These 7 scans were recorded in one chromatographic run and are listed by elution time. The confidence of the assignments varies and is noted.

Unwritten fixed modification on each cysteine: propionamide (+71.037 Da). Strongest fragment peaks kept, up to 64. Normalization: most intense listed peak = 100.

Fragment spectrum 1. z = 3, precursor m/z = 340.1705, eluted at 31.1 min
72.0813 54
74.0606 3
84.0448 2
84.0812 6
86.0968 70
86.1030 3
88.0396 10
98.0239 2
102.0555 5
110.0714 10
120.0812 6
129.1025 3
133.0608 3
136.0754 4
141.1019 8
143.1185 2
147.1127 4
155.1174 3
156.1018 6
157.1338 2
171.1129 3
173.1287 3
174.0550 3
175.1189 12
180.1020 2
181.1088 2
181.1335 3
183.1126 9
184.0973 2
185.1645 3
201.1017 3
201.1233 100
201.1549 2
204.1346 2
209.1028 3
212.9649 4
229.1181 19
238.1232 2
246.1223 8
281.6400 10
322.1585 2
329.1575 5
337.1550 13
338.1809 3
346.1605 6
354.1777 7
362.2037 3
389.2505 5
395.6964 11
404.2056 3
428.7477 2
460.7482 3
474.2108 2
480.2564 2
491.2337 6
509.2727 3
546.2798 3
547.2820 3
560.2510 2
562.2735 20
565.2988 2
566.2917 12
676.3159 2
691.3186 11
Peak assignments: 175.12 y1 +R, 338.18 y2 +Y, 491.23 y3 +H(+15.99), 246.12 y3^2, 562.27 y4 +A, 281.64 y4^2, 691.32 y5 +E, 346.16 y5^2, 395.70 y6^2 +V, 229.12 b2 +DI, 474.21 y3-NH3, 337.16 y5-H2O^2, 88.04 a1, 201.12 a2, 72.08 imm. V, 84.04 imm. E-H2O, 86.10 imm. L/I, 102.06 imm. E, 110.07 imm. H, 136.08 imm. Y
What it could be:
* DIVEAH(+15.99)YR: 0.55
* something else: 0.45
Precursor neutral mass: 1017.490 Da

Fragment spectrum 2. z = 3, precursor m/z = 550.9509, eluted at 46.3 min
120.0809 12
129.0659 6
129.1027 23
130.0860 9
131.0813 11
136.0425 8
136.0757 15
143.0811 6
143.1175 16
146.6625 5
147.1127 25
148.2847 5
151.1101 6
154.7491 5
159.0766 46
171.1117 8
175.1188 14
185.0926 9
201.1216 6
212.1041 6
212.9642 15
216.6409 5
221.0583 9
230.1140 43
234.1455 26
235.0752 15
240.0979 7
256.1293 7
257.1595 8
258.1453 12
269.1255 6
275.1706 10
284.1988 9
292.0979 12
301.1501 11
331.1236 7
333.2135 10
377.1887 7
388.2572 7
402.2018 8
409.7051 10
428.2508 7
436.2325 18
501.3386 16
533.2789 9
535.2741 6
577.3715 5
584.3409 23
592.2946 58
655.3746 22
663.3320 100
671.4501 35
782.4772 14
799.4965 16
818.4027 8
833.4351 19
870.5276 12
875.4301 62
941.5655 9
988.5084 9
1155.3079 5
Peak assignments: 147.11 y1 +K, 234.15 y2 +S, 333.21 y3 +V, 535.27 y5 +SD, 592.29 y6 +G, 663.33 y7 +A, 833.44 y9 +GI, 428.25 b4, 584.34 b6 +GV, 655.37 b7 +A, 818.40 b8 +M(+31.99), 409.71 b8^2, 875.43 b9 +G, 988.51 b10 +I, 129.10 y1-H2O, 130.09 y1-NH3, 129.07 AG internal, 143.12 IG-CO internal, 171.11 IG internal, 221.06 M(+31.99)G internal, 235.08 AM(+31.99) internal, 292.10 AM(+31.99)G internal, 331.12 AGSD internal
What it could be:
* KADIGVAM(+31.99)GIAGSDVSK: 0.90
Molecular formula: C68H119N19O26S | Mass error: +0.9 ppm | Bond coverage: 11 of 16 | Precursor neutral mass: 1649.831 Da

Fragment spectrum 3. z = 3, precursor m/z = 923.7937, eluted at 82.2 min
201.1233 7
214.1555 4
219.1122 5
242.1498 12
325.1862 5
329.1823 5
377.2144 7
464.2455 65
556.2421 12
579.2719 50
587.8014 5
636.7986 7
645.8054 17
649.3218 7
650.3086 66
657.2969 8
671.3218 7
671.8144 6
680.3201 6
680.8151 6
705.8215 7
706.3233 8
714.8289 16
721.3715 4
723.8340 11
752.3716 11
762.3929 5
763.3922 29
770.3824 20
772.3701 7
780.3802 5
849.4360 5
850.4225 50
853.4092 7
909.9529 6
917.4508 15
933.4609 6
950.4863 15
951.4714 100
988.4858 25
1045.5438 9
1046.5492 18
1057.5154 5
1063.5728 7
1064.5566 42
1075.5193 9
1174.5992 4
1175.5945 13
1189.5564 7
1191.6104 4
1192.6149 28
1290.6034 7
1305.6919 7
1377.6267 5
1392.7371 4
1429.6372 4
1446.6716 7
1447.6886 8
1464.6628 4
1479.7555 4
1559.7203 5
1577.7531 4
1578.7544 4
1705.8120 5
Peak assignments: 377.21 y3 +TTR, 464.25 y4 +S, 579.27 y5 +N(+0.98), 650.31 y6 +A, 763.39 y7 +L, 850.42 y8 +S, 951.47 y9 +T, 1064.56 y10 +I, 1192.61 y11 +Q, 1305.69 y12 +L, 1392.74 y13 +S, 1479.76 y14 +S, 219.11 b2 +FA, 657.30 b6, 770.38 b7 +I, 917.45 b8 +F, 988.49 b9 +A, 1075.52 b10 +S, 1189.56 b11 +N, 1290.60 b12 +T, 645.81 b12^2, 1377.63 b13 +S, 1464.66 b14 +S, 1577.75 b15 +L, 1705.81 b16 +Q, 853.41 b16^2, 909.95 b17^2 +I, 933.46 y9-H2O, 1046.55 y10-H2O, 1174.60 y11-H2O, 1175.59 y11-NH3, 587.80 y11-H2O^2, 752.37 b7-H2O, 1057.52 b10-H2O, 636.80 b12-H2O^2, 680.32 b13-H2O^2, 680.82 b13-NH3^2, 1446.67 b14-H2O, 723.83 b14-H2O^2, 780.38 b15-H2O^2, 201.12 SL internal, 214.16 LQ-CO internal, 242.15 LQ internal, 329.18 SLQ internal, 1578.75 b15 13C
What it could be:
* FAAEHTIFASNTSSLQITSLAN(+0.98)STTR: 0.99
Molecular formula: C119H189N33O43 | Mass error: -0.9 ppm | Bond coverage: 19 of 25 | Precursor neutral mass: 2768.359 Da

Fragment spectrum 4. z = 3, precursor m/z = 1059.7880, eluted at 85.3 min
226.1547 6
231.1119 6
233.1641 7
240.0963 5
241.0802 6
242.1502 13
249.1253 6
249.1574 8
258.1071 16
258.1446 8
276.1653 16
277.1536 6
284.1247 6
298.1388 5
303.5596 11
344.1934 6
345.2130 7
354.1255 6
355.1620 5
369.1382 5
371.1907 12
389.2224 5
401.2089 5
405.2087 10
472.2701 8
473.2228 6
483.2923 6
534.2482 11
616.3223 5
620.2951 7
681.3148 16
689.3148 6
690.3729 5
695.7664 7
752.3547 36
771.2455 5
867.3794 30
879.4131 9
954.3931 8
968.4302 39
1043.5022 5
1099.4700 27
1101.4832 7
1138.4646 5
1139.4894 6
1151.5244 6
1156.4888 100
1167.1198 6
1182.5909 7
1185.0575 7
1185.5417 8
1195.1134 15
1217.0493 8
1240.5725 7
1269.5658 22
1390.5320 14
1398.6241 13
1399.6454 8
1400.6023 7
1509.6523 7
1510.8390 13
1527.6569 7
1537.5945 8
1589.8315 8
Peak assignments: 276.17 y2 +TR, 405.21 y3 +E, 534.25 y4 +E, 681.31 y5 +F, 752.35 y6 +A, 867.38 y7 +D, 968.43 y8 +T, 1099.47 y9 +M, 1156.49 y10 +G, 1269.57 y11 +L, 1398.62 y12 +E, 249.13 b2 +FT, 620.30 b5 +LEE, 1390.53 b11, 1537.59 b12 +F, 1138.46 y10-H2O, 1509.65 y13-NH3, 231.11 b2-H2O, 344.19 b3-H2O, 689.31 b6-H2O, 240.10 QE-H2O internal, 242.15 LQ internal, 258.11 QE internal, 371.19 LQE internal, 473.22 TLEE internal
What it could be:
* FTLEESYDM(+15.99)EEFLQELGMTDAFEETR as its M+1 isotope: 0.65
* FTLEESYDM(+15.99)EEFLQ(+0.98)ELGMTDAFEETR: 0.30
The extra dalton could be deamidation or an isotope peak.
Precursor neutral mass: 3176.342 Da (M+1 peak)

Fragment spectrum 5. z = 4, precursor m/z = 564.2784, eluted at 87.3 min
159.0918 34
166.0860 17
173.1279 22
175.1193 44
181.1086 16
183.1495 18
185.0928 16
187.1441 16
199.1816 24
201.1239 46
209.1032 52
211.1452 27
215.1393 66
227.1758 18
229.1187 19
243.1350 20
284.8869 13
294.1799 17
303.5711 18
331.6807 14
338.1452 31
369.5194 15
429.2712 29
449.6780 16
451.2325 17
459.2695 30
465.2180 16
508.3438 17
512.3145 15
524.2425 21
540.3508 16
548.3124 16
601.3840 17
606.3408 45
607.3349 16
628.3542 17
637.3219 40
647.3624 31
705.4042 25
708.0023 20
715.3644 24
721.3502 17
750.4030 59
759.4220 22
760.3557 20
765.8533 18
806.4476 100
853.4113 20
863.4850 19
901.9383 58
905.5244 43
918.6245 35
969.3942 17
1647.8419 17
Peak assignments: 175.12 y1 +R, 459.27 y4 +NGI, 606.34 y5 +F, 705.40 y6 +V, 806.45 y7 +T, 905.52 y8 +V, 853.41 y14^2, 901.94 y15^2 +P, 243.14 b2 +LE, 451.23 b4 +AH, 765.85 b13-H2O^2, 215.14 a2, 338.15 EAH internal, 159.09 imm. W
What it could be:
* LEAHPWCSSEHVTVFNGIR as its M+1 isotope: 0.99
Molecular formula: C100H149N29O29S | Bond coverage: 9 of 18 | Precursor neutral mass: 2253.084 Da (M+1 peak)

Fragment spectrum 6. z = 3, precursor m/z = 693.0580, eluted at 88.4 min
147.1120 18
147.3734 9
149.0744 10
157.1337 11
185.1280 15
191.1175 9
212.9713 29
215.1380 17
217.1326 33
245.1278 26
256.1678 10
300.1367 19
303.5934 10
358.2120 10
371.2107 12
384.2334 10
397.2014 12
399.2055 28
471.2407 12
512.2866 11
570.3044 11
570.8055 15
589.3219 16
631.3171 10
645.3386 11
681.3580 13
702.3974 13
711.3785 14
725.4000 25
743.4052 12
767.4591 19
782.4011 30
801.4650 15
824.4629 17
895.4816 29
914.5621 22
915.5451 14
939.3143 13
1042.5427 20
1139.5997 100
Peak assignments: 147.11 y1 +K, 397.20 y3 +SY, 681.36 y6 +ANV, 782.40 y7 +T, 895.48 y8 +L, 1042.54 y9 +F, 1139.60 y10 +P, 570.30 y10^2, 185.13 b2 +IA, 256.17 b3 +A, 725.40 b8, 824.46 b9 +V, 157.13 a2, 215.14 LT internal, 217.13 PF-CO internal, 245.13 PF internal, 300.14 PMA internal, 358.21 IPF internal, 399.21 GLPM internal, 512.29 PMAVI internal, 570.81 y10^2 13C
What it could be:
* IAAGLPMAVIPFLTANVSYK as its M+1 isotope: 0.99
Molecular formula: C98H158N22O25S | Bond coverage: 11 of 19 | Precursor neutral mass: 2076.152 Da (M+1 peak)

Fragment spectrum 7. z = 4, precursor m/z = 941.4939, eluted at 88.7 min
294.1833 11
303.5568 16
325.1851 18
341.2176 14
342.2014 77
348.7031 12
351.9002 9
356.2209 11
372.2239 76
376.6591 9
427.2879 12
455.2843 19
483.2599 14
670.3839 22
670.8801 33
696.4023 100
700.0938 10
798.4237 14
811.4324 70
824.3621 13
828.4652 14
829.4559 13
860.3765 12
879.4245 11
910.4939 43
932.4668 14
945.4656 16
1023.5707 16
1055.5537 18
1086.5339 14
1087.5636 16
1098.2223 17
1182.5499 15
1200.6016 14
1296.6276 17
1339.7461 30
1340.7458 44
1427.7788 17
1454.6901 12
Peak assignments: 372.22 y3 +PQK, 696.40 y6 +PVQ, 348.70 y6^2, 811.43 y7 +D, 910.49 y8 +V, 1023.57 y9 +I, 342.20 b3 +VEL, 455.28 b4 +L, 483.26 y4-NH3, 427.29 a4, 325.19 PVQ internal
What it could be:
* VELLPALTDNYM(+15.99)YLLIDEDTKEAAIVDPVQPQK as its M+2 isotope: 0.55
* something else: 0.45
Precursor neutral mass: 3761.946 Da (M+2 peak)

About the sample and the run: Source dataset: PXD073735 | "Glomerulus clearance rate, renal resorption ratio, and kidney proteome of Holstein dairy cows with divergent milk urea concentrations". The sample material stems from Bos taurus. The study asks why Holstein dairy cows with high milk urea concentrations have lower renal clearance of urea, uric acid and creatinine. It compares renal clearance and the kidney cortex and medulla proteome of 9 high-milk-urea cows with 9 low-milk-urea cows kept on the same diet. Protease: trypsin. The spectra were recorded on Q Exactive HF.